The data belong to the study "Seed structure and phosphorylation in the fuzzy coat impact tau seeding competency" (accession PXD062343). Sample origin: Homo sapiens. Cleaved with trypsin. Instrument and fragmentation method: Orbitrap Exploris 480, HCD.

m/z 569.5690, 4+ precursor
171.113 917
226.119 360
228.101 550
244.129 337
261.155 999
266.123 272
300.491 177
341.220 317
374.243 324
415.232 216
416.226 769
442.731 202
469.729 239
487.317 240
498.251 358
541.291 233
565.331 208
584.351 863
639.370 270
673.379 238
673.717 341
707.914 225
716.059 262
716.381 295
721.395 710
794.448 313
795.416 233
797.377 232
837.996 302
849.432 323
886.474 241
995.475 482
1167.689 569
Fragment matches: 261.155 y2 +NK | 374.243 y3 +I | 487.317 y4 +I | 1167.689 y11 | 584.351 y11(2+) | 673.379 y18(3+) | 721.395 y20(3+) +GS | 171.113 b2 +IG | 244.129 y2-17 | 886.474 b17-17(2+) | 226.119 internal QP | 341.220 internal VQI | 673.717 y18(3+)+i
Assignment: IGSTENLKHQPGGGK[Carbamidomethyl]VQIINK
Confidence: doubtful
Neutral mass: 2274.247 Da